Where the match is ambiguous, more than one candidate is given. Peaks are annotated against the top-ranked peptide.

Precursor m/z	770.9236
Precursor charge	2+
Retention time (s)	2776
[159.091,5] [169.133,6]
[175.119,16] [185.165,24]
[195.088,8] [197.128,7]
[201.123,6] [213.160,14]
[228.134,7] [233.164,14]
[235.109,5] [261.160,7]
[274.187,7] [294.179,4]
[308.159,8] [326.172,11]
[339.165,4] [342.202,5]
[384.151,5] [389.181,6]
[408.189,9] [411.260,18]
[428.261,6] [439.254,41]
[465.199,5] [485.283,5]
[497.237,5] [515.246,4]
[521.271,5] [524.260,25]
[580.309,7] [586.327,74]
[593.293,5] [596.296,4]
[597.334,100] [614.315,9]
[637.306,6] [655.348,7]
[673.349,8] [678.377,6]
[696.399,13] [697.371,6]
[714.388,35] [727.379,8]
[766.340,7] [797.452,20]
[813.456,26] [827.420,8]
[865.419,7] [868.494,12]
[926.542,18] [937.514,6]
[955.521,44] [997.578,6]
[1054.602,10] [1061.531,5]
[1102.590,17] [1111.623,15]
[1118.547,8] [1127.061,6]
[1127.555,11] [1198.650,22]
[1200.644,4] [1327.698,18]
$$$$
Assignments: {"y1 +R": 175.119, "y2 +V": 274.187, "y5 +PPE": 597.334, "y6 +V": 696.399, "y7 +T": 797.452, "y8 +A": 868.494, "y9 +S": 955.521, "y10 +F": 1102.590, "b3 +[-17.0265]-QTL": 326.172, "b4 +L": 439.254, "b5 +F": 586.327, "b6 +S": 673.349, "y5-NH3": 580.309, "y9-H2O": 937.514, "y11-NH3": 1198.650, "b3-H2O": 308.159, "b6-H2O": 655.348, "b8-H2O": 827.420, "a4": 411.260, "int. VP-CO": 169.133, "int. VP": 197.128, "int. TV": 201.123, "int. LF-CO": 233.164, "int. FS": 235.109, "int. LF": 261.160, "int. VPP": 294.179}
Assignment: [-17.0265]-QTLLFSATVPPEVR
ID confidence: very strong
Elemental formula: C71H113N17O21
Monoisotopic mass: 1539.8297 Da
Mass error: +1.9 ppm
Explained intensity: 57%
Cleavages seen: 9 of 13
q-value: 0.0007
Measured neutral mass: 1539.833 Da
Residues whose order the peaks leave open: Q1-L3, P10-E12

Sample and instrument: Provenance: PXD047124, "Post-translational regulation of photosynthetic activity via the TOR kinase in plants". Origin (species): Nicotiana benthamiana. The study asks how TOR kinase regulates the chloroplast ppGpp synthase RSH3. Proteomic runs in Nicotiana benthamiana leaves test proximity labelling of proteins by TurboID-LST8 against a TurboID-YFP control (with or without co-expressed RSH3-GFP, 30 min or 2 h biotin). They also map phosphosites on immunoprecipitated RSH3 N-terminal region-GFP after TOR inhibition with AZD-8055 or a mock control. The sample: material: leaf; treatment: AZD-8055 (TOR inhibitor); dose: 10 µM. Digestion: trypsin. The mass spectrometer used was Q Exactive, with HCD as the fragmentation method.